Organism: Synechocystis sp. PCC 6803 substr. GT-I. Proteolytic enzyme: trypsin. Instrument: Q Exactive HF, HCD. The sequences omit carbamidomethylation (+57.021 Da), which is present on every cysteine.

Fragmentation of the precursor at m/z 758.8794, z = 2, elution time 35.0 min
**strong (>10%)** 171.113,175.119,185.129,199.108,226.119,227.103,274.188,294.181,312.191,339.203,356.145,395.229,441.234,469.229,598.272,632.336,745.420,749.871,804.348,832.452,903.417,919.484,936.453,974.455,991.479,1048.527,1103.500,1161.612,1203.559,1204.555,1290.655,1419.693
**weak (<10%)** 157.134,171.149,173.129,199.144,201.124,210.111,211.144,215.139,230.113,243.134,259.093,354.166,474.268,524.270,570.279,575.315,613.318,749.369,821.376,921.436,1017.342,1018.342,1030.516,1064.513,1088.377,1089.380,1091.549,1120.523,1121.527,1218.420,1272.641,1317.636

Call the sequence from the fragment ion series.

Precursor m/z 758.8794, charge 2+, neutral mass 1515.744 Da.

y ladder as read from the C-terminus, with water plus a proton (19.018) as the base:
y1 175.119: +156.101 = R
y2 274.188: +99.069 = V
y4 474.268: +200.080 = possibly A + E
y5 575.315: +101.047 = T
y6 632.336: +57.021 = G
y7 745.420: +113.084 = L/I
y8 832.452: +87.032 = S
y9 919.484: +87.032 = S
y10 1048.527: +129.043 = E
y11 1161.612: +113.085 = L/I
y12 1290.655: +129.043 = E
y13 1419.693: +129.038 = E
What remains between the final y ion and the whole peptide (MH+)? 97.06 = P

b series, read from the N-terminus, beginning at a proton (1.007):
b2 227.103: +226.096 = possibly E + P
b3 356.145: +129.042 = E
b4 469.229: +113.084 = L/I
b5 598.272: +129.043 = E

These singly charged ions give only part of the sequence: PEELESSLGT(200.080 Da)VR. Leu and Ile weigh the same, so both are written L.

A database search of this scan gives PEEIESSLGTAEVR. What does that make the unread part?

- AE: calculated 200.080, observed 200.080
Whole peptide: calculated 1515.742 Da, measured 1515.744.

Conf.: confident, 99%
What each peak is: y(1) 175.12 | y(2) 274.19 | y(4) 474.27 | y(5) 575.32 | y(6) 632.34 | y(7) 745.42 | y(8) 832.45 | y(9) 919.48 | y(10) 1048.53 | y(11) 1161.61 | y(12) 1290.66 | y(13) 1419.69 | b(2) 227.10 | b(3) 356.15 | b(4) 469.23 | b(5) 598.27 | y(10)-H2O 1030.52 | y(12)-H2O 1272.64 | a(2) 199.11 | a(4) 441.23 | a(5) 570.28 | parent-H2O²⁺ 749.87 | int(LG) 171.11 | int(SL-CO) 173.13 | int(SL) 201.12 | int(EI-CO) 215.14 | int(GTA) 230.11 | int(EI) 243.13 | int(EE) 259.09